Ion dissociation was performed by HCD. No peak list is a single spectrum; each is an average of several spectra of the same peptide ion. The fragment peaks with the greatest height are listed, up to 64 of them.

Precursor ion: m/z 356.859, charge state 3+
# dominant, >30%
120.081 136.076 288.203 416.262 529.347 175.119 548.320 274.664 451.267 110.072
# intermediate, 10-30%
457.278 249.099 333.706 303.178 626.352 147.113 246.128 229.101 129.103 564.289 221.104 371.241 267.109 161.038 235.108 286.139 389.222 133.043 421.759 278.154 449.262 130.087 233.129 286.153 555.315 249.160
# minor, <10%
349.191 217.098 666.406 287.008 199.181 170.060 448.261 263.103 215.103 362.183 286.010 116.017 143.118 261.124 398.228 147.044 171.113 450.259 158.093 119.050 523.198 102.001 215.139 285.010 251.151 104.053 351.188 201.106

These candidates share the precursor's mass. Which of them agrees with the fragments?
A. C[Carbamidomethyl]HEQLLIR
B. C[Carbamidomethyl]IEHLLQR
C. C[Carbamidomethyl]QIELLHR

(B)
Ion types: b and y; matched: 2 for A, 7 for B and 1 for C.

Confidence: 99%
Labelled peaks: y1 = 175.119, y2 = 303.178, y3 = 416.262, y4 = 529.347, y5 = 666.406, y5++ = 333.706, y6++ = 398.228, y1-NH3 = 158.093, y2-NH3 = 286.153, y6-H2O++ = 389.222, a1 = 133.043, a2 = 246.128, Imm-H = 110.072